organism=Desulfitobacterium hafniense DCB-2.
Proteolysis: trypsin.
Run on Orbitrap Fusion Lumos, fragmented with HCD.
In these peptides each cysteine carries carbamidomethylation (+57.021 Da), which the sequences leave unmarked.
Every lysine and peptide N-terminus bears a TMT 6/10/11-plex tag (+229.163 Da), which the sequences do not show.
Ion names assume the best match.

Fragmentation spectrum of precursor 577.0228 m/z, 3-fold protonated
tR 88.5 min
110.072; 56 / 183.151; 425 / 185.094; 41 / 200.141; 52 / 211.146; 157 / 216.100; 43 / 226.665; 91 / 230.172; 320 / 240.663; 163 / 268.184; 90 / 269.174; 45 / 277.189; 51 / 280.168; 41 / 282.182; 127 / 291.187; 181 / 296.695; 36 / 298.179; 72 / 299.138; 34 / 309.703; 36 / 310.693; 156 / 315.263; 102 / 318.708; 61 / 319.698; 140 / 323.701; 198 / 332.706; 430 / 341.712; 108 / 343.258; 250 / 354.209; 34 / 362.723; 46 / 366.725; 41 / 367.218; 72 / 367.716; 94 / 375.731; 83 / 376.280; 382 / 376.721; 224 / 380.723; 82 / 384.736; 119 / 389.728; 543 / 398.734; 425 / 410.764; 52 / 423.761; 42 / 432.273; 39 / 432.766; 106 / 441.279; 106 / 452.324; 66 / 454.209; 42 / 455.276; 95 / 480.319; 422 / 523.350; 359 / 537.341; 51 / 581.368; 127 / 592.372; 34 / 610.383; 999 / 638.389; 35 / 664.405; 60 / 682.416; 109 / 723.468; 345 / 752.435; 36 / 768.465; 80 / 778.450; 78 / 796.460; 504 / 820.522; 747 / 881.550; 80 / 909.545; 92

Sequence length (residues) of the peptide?
11 residues long.

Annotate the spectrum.
y1 +K at 376.280; y2 +F at 523.350; y3 +S at 610.383; y4 +L at 723.468; y5 +P at 820.522; y5(2+) at 410.764; b1 +I at 343.258; b2 +H at 480.319; b2(2+) at 240.663; b3 +T at 581.368; b3(2+) at 291.187; b4 +T at 682.416; b4(2+) at 341.712; b5 +N at 796.460; b5(2+) at 398.734; b6 +I at 909.545; b6(2+) at 455.276; y3-H2O at 592.372; b3-H2O(2+) at 282.182; b4-H2O at 664.405; b4-H2O(2+) at 332.706; b5-H2O at 778.450; b5-H2O(2+) at 389.728; a1 at 315.263; a2 at 452.324; a5 at 768.465; a6 at 881.550; internal IP-CO at 183.151; internal IP at 211.146; internal TN at 216.100; internal PLS-H2O at 280.168; internal PLS at 298.179; internal HTTN at 454.209; immonium H at 110.072; intact tag at 230.172

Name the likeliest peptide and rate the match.
IHTTNIPLSFK
Confidence in the match: near certain
Lower-ranked matches: none found

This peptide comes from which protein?
GerMN domain-containing protein (Dhaf_0896, B8FY72), residues 234 to 244.